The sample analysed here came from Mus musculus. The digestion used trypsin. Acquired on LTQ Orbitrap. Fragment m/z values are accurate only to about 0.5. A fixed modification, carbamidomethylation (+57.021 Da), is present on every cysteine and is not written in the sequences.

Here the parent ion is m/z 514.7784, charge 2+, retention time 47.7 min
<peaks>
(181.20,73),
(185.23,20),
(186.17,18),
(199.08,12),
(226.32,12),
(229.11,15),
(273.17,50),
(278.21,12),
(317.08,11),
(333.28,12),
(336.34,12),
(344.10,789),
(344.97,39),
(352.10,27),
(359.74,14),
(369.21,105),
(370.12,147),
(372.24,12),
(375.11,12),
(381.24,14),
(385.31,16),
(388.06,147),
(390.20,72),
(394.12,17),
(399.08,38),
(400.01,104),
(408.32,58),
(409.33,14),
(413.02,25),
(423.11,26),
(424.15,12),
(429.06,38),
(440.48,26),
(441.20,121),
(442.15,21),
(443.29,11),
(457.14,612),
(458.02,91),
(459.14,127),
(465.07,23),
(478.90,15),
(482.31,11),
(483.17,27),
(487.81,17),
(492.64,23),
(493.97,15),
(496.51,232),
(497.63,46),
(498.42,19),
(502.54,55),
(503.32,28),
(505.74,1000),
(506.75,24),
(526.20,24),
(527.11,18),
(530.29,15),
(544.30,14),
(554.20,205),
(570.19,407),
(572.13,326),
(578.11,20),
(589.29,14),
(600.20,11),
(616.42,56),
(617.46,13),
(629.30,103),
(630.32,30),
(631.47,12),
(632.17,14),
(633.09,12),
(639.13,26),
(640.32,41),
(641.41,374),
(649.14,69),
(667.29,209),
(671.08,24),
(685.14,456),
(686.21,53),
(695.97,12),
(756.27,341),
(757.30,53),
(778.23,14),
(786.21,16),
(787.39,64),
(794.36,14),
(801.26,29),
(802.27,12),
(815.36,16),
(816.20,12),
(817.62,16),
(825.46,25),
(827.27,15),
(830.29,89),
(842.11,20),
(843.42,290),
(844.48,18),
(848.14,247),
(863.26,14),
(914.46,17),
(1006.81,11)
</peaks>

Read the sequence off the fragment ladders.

The neutral mass is 1027.542 Da for the 2+ precursor at m/z 514.7784.

y series (read from the C-terminus; start 19.018, water plus a proton):
y 181.20: +162.18 = residues left unassigned
y 344.10: +162.90 = Y
y 457.14: +113.04 = L/I
y 570.19: +113.05 = L/I
y 641.41: +71.22 = A
y 756.27: +114.86 = D
y 843.42: +87.15 = S
Taking the last y ion from MH+ leaves 185.13 = a gap that could be A + N, or G + K/Q

b ions, from the N-terminus, starting at a proton (1.007):
b 273.17: +272.16 = residues left unassigned
b 388.06: +114.89 = D
b 459.14: +71.08 = A
b 572.13: +112.99 = L/I
b 685.14: +113.01 = L/I
b 848.14: +163.00 = Y
Gap from the last b ion to MH+ - H2O: 162.40 = residues left unassigned

The steps fix {185.13}SDALLY{162.18}, where a mass stands for residues that they leave open. L is written for L/I.

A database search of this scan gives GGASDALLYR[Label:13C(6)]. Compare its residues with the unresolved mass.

- GGA: calculated 185.080, observed 185.13
- R[Label:13C(6)]: calculated 162.121, observed 162.18
Its calculated mass is 1027.539 Da, and the precursor gives 1027.542.

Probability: 0.99
Assigned peaks: 181.20 y1; 273.17 b4; 344.10 y2; 370.12 b5-H2O; 388.06 b5; 441.20 b6-H2O; 442.15 b6-H2O 13C; 457.14 y3; 458.02 y3 13C; 459.14 b6; 505.74 parent-H2O++; 554.20 b7-H2O; 570.19 y4; 572.13 b7; 641.41 y5; 667.29 b8-H2O; 685.14 b8; 686.21 b8 13C; 756.27 y6; 757.30 y6 13C; 825.46 y7-H2O; 830.29 b9-H2O; 843.42 y7; 844.48 y7 13C; 848.14 b9